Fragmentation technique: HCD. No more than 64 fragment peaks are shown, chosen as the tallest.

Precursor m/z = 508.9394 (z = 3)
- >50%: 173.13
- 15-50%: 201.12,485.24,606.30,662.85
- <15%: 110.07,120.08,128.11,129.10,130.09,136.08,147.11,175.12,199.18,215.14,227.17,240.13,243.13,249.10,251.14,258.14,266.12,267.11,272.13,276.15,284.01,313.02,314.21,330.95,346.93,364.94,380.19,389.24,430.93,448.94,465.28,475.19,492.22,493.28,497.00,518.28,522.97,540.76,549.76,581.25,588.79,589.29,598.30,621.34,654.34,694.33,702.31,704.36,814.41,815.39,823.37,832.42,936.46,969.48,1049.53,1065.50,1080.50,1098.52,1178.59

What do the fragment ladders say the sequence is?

Precursor m/z 508.9394 at 3+ works out to 1523.796 Da neutral mass.

y series | from C-terminus | start H2O + H+ (19.018):
y1 147.11: +128.09 = K
y2 276.15: +129.04 = E
y3 389.24: +113.09 = L/I
y4 518.28: +129.04 = E
y5 704.36: +186.08 = W
y6 832.42: +128.06 = Q
y7 969.48: +137.06 = H
y8 1098.52: +129.04 = E
Delta (MH+ - last y): 426.28 = residues not identified by this step

b ions read from the N-terminal end; the starting point is a proton (1.007):
b2 201.12: +200.11 = a gap (could be L/I + S, or T + V, in either order)
b3 314.21: +113.09 = L/I

The complement of y 1098.52 lies 113.08 from b 314.21: L/I

Combined: (200.11 Da)LLEHQWELEK. These steps give only the mass of each gap. Read L as L or I.

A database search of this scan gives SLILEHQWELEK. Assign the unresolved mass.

SL accounts for the 200.11 gap (calc. 200.116).
Peptide mass: 1523.798 Da (calculated).

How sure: 99%
Marked peaks: 147.11 [y(1)], 276.15 [y(2)], 389.24 [y(3)], 518.28 [y(4)], 704.36 [y(5)], 832.42 [y(6)], 969.48 [y(7)], 485.24 [y(7)^2], 1098.52 [y(8)], 549.76 [y(8)^2], 606.30 [y(9)^2], 662.85 [y(10)^2], 201.12 [b(2)], 314.21 [b(3)], 129.10 [y(1)-H2O], 130.09 [y(1)-NH3], 258.14 [y(2)-H2O], 814.41 [y(6)-H2O], 815.39 [y(6)-NH3], 1080.50 [y(8)-H2O], 540.76 [y(8)-H2O^2], 654.34 [y(10)-NH3^2], 173.13 [a(2)], 199.18 [int. LI-CO], 215.14 [int. LE-CO], 227.17 [int. LI], 243.13 [int. LE], 249.10 [int. EH-H2O], 266.12 [int. HQ], 267.11 [int. EH], 380.19 [int. LEH], 493.28 [int. ILEH], 581.25 [int. EHQW], 110.07 [imm(H)]